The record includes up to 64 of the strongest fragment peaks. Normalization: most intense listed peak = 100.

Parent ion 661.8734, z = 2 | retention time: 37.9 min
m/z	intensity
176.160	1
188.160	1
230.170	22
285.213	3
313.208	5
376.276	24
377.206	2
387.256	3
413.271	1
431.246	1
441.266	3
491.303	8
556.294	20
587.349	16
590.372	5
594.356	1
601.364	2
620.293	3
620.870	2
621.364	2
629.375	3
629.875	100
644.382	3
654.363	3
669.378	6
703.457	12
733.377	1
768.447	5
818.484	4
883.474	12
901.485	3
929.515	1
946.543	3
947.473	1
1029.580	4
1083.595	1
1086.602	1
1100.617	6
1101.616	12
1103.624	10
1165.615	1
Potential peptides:
1. [TMT6plex]-M[Oxidation]QDLVDK[TMT6plex], probability 99%
PTMs: a TMT 6/10/11-plex tag on the N-terminus, oxidation on M1 and a TMT 6/10/11-plex tag on K7
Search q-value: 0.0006
Residues the ladder does not order: none
Assignments:
* 230.170 = cleaved tag
* 376.276 = y1
* 377.206 = b1
* 441.266 = b2-64
* 491.303 = y2
* 556.294 = b3-64
* 590.372 = y3
* 620.293 = b3
* 629.875 = precursor-64^2
* 669.378 = b4-64
* 703.457 = y4
* 733.377 = b4
* 768.447 = b5-64
* 818.484 = y5
* 883.474 = b6-64
* 929.515 = y6-17
* 946.543 = y6
* 947.473 = b6

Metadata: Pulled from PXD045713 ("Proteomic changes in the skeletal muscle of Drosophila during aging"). The specimen is from Drosophila melanogaster. Protease: trypsin. MS2 spectra: HCD, acquired on Orbitrap Fusion.